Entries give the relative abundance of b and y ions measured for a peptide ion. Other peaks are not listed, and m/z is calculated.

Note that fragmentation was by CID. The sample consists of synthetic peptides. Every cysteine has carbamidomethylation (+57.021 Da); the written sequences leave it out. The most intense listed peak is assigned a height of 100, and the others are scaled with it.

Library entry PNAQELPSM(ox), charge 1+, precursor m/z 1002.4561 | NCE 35
350.1380 = 8 "y(3)"
411.1987 = 9 "b(4)"
463.2221 = 8 "y(4)"
540.2413 = 9 "b(5)"
592.2647 = 1 "y(5)"
653.3253 = 100 "b(6)"
720.3232 = 2 "y(6)"
750.3781 = 3 "b(7)"
791.3604 = 3 "y(7)"
837.4101 = 27 "b(8)"

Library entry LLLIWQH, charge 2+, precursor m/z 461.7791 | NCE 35
156.0768 = 10 "y(1)"
227.1754 = 47 "b(2)"
284.1353 = 2 "y(2)"
340.2595 = 19 "b(3)"
348.6950 = 10 "y(5) 2+"
405.2371 = 3 "y(6) 2+"
453.3435 = 30 "b(4)"
470.2146 = 20 "y(3)"
583.2987 = 32 "y(4)"
639.4229 = 3 "b(5)"
696.3828 = 100 "y(5)"
767.4814 = 4 "b(6)"
809.4669 = 2 "y(6)"

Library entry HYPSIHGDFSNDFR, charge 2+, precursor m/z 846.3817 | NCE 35
301.1295 = 28 "b(2)"
322.1874 = 21 "y(2)"
485.2143 = 2 "b(4)"
547.7361 = 3 "y(9) 2+"
551.2573 = 2 "y(4)"
598.2984 = 5 "b(5)"
604.2782 = 2 "y(10) 2+"
638.2892 = 5 "y(5)"
647.7942 = 2 "y(11) 2+"
696.3206 = 58 "y(12) 2+"
735.3573 = 9 "b(6)"
759.3259 = 3 "b(13) 2+"
777.8522 = 36 "y(13) 2+"
785.3577 = 21 "y(6)"
792.3787 = 3 "b(7)"
900.3846 = 3 "y(7)"
907.4057 = 13 "b(8)"
957.4061 = 16 "y(8)"
1054.4741 = 2 "b(9)"
1094.4650 = 16 "y(9)"
1207.5491 = 3 "y(10)"
1294.5811 = 2 "y(11)"
1370.5760 = 28 "b(12)"
1391.6339 = 100 "y(12)"
1517.6444 = 2 "b(13)"

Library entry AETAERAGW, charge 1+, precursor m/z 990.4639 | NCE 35
302.1347 = 2 "b(3)"
373.1718 = 1 "b(4)"
489.2568 = 28 "y(4)"
502.2144 = 3 "b(5)"
618.2994 = 2 "y(5)"
658.3155 = 30 "b(6)"
689.3365 = 5 "y(6)"
729.3526 = 6 "b(7)"
786.3741 = 10 "b(8)"
790.3842 = 100 "y(7)"
919.4268 = 2 "y(8)"

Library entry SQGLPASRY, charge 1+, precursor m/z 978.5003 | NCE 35
338.1823 = 5 "y(2)"
386.2034 = 5 "b(4)"
425.2143 = 5 "y(3)"
554.2933 = 5 "b(6)"
593.3042 = 42 "y(5)"
706.3882 = 16 "y(6)"
763.4097 = 37 "y(7)"
797.4265 = 100 "b(8)"
891.4683 = 5 "y(8)"

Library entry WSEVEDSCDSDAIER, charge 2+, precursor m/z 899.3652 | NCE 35
274.1186 = 1 "b(2)"
304.1616 = 15 "y(2)"
403.1612 = 13 "b(3)"
417.2456 = 19 "y(3)"
488.2827 = 22 "y(4)"
502.2296 = 17 "b(4)"
526.7193 = 1 "y(9) 2+"
584.2328 = 1 "y(10) 2+"
603.3097 = 23 "y(5)"
631.2722 = 11 "b(5)"
648.7541 = 3 "y(11) 2+"
690.3417 = 35 "y(6)"
698.2883 = 4 "y(12) 2+"
746.2991 = 19 "b(6)"
762.8096 = 13 "y(13) 2+"
805.3687 = 39 "y(7)"
806.3256 = 15 "y(14) 2+"
833.3312 = 11 "b(7)"
965.3993 = 52 "y(8)"
993.3618 = 6 "b(8)"
1052.4313 = 78 "y(9)"
1108.3888 = 18 "b(9)"
1167.4583 = 100 "y(10)"
1195.4208 = 5 "b(10)"
1296.5009 = 100 "y(11)"
1310.4478 = 13 "b(11)"
1381.4849 = 7 "b(12)"
1395.5692 = 38 "y(12)"
1494.5690 = 12 "b(13)"
1524.6118 = 9 "y(13)"
1611.6439 = 4 "y(14)"
1623.6116 = 9 "b(14)"

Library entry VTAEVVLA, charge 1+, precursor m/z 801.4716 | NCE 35
302.2074 = 1 "y(3)"
401.2758 = 6 "y(4)"
500.2715 = 24 "b(5)"
599.3399 = 59 "b(6)"
712.4240 = 100 "b(7)"

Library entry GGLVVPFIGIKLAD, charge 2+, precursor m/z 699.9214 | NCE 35
228.1343 = 4 "b(3)"
318.1660 = 1 "y(3)"
327.2027 = 17 "b(4)"
426.2711 = 29 "b(5)"
446.2609 = 18 "y(4)"
487.2895 = 4 "y(9) 2+"
523.3239 = 2 "b(6)"
536.8237 = 7 "y(10) 2+"
541.3420 = 2 "b(11) 2+"
559.3450 = 4 "y(5)"
586.3579 = 4 "y(11) 2+"
597.8841 = 9 "b(12) 2+"
616.3665 = 14 "y(6)"
633.4026 = 24 "b(13) 2+"
642.8999 = 9 "y(12) 2+"
670.3923 = 13 "b(7)"
671.4106 = 15 "y(13) 2+"
729.4505 = 14 "y(7)"
783.4763 = 12 "b(8)"
840.4978 = 7 "b(9)"
876.5189 = 2 "y(8)"
953.5818 = 19 "b(10)"
973.5717 = 100 "y(9)"
1072.6401 = 18 "y(10)"
1081.6769 = 4 "b(11)"
1171.7085 = 2 "y(11)"
1194.7609 = 5 "b(12)"